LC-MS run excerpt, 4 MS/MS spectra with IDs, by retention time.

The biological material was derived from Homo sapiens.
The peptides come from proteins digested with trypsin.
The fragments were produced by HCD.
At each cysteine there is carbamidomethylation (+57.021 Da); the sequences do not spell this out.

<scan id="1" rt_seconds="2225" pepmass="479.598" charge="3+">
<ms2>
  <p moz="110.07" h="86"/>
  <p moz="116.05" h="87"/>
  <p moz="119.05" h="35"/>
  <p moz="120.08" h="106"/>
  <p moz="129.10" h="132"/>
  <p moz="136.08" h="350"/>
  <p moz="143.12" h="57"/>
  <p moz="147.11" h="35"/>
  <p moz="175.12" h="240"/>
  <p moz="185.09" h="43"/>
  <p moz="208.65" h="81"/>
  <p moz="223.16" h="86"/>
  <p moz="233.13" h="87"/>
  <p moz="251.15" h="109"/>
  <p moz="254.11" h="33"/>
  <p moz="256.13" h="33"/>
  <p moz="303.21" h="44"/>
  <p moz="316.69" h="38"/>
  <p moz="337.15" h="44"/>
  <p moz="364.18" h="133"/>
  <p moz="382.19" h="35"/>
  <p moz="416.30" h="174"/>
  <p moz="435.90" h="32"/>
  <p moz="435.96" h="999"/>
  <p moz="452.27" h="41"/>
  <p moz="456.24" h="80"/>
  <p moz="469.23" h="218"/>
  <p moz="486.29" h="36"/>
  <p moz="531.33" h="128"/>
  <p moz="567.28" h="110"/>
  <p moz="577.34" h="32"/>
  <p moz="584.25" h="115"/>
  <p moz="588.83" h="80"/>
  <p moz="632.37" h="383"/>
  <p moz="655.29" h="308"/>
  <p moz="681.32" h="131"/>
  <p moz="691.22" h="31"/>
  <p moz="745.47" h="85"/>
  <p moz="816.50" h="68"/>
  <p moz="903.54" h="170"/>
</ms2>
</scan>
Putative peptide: YPSSVSAITDIKR [99%]
Chemical formula: C63H105N17O21 | Matched intensity: 38% | Source protein: Armadillo repeat-containing protein 8 (ARMC8, Q8IUR7)
Peak annotations:
632.37 → y(5)
136.08 → imm. Y
175.12 → y(1)
416.30 → y(3)
903.54 → y(8)
531.33 → y(4)
233.13 → a(2)
745.47 → y(6)
208.65 → y(3)^2
588.83 → y(11)^2
816.50 → y(7)
303.21 → y(2)
452.27 → y(8)^2
316.69 → y(5)^2

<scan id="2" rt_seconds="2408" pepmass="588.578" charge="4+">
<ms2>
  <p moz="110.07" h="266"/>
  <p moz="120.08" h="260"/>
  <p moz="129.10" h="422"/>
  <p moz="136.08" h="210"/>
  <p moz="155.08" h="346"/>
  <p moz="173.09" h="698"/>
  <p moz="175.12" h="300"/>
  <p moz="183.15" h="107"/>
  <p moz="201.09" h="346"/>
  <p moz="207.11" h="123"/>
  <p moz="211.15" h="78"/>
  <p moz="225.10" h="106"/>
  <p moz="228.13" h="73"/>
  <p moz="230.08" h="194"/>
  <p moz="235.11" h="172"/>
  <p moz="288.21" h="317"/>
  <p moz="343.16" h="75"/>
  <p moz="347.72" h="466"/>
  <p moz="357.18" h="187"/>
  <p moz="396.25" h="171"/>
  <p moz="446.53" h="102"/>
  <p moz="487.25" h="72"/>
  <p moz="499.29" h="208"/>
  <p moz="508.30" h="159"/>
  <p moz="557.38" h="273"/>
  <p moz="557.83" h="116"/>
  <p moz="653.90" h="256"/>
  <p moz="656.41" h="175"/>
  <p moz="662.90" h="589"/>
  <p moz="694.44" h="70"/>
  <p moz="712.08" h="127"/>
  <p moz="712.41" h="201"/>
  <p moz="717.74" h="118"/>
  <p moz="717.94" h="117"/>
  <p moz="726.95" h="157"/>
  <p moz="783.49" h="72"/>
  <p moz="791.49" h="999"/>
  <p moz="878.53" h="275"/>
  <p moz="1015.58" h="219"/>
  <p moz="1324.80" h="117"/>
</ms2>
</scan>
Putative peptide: AENDLNELKPLVHSPHAIVVR [99%]
Chemical formula: C104H171N31O31 | Matched intensity: 73% | Source protein: WD repeat-containing protein 26 (WDR26, Q9H7D7)
Peak annotations:
791.49 → y(7)
173.09 → a(2)
662.90 → y(12)^2
347.72 → y(6)^2
201.09 → b(2)
175.12 → y(1)
878.53 → y(8)
557.38 → y(5)
110.07 → imm. H
653.90 → y(12)-H2O^2
1015.58 → y(9)
499.29 → y(9)-H2O^2
230.08 → internal ND
357.18 → internal LNE
396.25 → y(7)^2
508.30 → y(9)^2
726.95 → y(13)^2
717.74 → y(19)^3
717.94 → y(13)-H2O^2
1324.80 → y(12)
557.83 → y(10)^2
183.15 → internal PL-CO
225.10 → internal HS
211.15 → internal PL
343.16 → internal NDL
228.13 → internal LN
783.49 → y(14)^2
694.44 → y(6)

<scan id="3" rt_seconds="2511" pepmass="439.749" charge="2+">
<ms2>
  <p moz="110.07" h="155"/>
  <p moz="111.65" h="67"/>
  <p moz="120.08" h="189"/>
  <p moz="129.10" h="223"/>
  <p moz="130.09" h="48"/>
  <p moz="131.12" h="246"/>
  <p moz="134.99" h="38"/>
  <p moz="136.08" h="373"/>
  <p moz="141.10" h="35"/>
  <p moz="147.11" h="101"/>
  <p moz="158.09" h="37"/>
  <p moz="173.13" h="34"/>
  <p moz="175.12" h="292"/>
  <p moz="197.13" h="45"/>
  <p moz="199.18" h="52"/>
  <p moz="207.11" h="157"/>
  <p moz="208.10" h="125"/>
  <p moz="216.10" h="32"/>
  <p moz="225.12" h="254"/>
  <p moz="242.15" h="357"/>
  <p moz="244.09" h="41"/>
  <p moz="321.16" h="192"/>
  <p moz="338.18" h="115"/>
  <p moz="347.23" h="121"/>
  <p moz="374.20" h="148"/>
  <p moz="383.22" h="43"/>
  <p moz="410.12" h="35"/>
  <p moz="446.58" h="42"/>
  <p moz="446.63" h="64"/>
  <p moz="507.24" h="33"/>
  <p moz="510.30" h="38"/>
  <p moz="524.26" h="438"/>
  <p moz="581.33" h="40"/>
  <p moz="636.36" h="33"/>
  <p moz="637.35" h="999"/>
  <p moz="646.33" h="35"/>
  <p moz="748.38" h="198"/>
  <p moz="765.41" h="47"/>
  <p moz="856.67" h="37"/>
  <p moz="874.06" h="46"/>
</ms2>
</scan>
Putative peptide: LQIWYR [99%]
Chemical formula: C43H63N11O9 | Matched intensity: 60% | Source protein: NADH dehydrogenase [ubiquinone] iron-sulfur protein 7, mitochondrial (NDUFS7, O75251)
Peak annotations:
637.35 → y(4)
524.26 → y(3)
136.08 → imm. Y
242.15 → b(2)
175.12 → y(1)
225.12 → b(2)-NH3
748.38 → y(5)-NH3
321.16 → y(2)-NH3
338.18 → y(2)
765.41 → y(5)
158.09 → y(1)-NH3
507.24 → y(3)-NH3

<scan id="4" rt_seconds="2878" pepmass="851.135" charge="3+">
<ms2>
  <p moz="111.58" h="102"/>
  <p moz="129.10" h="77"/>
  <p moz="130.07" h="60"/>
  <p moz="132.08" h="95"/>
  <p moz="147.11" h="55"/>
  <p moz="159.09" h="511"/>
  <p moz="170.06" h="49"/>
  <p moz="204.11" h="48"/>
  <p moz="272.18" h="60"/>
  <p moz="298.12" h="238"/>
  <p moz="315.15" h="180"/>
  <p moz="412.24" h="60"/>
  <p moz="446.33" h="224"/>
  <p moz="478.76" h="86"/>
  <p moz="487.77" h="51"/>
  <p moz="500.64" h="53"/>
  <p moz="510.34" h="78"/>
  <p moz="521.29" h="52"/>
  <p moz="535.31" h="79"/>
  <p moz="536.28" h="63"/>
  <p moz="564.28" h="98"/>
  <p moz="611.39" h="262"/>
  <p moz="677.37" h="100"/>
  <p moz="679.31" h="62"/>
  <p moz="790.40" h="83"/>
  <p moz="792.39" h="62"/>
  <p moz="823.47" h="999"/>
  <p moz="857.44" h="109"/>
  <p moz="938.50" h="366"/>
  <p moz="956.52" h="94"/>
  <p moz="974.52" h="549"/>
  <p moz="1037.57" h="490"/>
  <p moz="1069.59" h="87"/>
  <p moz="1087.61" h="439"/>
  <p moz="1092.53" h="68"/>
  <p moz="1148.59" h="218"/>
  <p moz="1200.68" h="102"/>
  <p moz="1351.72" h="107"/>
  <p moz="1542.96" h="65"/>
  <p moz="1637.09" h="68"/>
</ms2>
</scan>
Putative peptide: LATGSKDTTVIIWQVDPDTHLLK [90%]
Chemical formula: C115H187N29O36 | Matched intensity: 78% | Source protein: WD repeat-containing protein 26 (WDR26, Q9H7D7)
Peak annotations:
823.47 → y(7)
974.52 → b(10)
159.09 → imm. W
1037.57 → y(9)
1087.61 → b(11)
938.50 → y(8)
611.39 → y(5)
1148.59 → y(10)-NH3
315.15 → internal WQ
857.44 → b(9)-H2O
1351.72 → y(11)
1200.68 → b(12)
677.37 → internal PDTHLL
564.28 → internal PDTHL
956.52 → b(10)-H2O
1069.59 → b(11)-H2O
478.76 → b(10)-H2O^2
535.31 → b(11)-H2O^2
510.34 → y(4)
129.10 → y(1)-H2O
412.24 → y(7)^2
147.11 → y(1)
487.77 → b(10)^2